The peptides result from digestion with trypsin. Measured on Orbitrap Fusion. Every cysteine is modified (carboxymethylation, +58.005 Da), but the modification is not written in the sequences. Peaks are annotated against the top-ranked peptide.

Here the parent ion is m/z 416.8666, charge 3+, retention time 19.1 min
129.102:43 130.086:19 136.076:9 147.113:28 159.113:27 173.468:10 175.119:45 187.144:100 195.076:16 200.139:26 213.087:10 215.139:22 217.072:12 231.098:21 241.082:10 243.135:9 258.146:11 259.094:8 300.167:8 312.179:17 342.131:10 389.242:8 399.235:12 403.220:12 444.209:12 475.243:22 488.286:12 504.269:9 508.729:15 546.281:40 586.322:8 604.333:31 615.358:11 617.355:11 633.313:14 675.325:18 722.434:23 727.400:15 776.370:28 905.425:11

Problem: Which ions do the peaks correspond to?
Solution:
175.119 y1
312.179 y2
475.243 y3
546.281 y4
675.325 y5
776.370 y6
905.425 y7
215.139 b2
444.209 y7-H2O++
508.729 y8-H2O++
187.144 a2
213.087 internal ET-H2O
231.098 internal ET
241.082 internal EE-H2O
243.135 internal LE
259.094 internal EE
136.076 imm(Y)

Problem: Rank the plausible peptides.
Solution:
  TLEETEAYHR: high